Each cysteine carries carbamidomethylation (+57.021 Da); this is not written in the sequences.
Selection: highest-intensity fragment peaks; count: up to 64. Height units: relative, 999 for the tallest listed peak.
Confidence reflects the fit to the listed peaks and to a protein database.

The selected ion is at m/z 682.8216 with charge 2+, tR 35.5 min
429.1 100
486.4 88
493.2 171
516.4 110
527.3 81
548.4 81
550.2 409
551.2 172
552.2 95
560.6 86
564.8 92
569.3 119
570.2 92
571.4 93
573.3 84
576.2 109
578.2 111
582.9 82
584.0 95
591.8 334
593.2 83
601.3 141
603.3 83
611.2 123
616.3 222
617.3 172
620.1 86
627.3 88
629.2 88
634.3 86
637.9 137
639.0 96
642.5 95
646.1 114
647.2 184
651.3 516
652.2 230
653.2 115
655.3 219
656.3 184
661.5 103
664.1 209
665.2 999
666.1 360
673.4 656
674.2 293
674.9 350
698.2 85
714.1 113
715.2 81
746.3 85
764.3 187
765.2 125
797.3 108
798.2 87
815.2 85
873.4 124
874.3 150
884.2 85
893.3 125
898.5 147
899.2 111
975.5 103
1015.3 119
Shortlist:
  LDDQELTGSMQK: firm, 99%
Chemical formula: C55H93N15O23S | Precursor error: -0.2 ppm | Explained intensity: 27% | Bonds covered: 5 of 11 | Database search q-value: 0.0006 | Order not fixed by the main ion series: L1-Q4, S9-K12
Peak labels: y4 at 493.2, y5 at 550.2, y5 isotope at 551.2, b5 at 601.3, y6 at 651.3, y6 isotope at 652.2, p-H2O(2+) at 673.4, y7-H2O at 746.3, y7 at 764.3, b7-H2O at 797.3, b7 at 815.2, y8 at 893.3

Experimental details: The peptides result from digestion with trypsin. Spectra were acquired by CID fragmentation. Expect fragment mass errors of up to 0.5 m/z.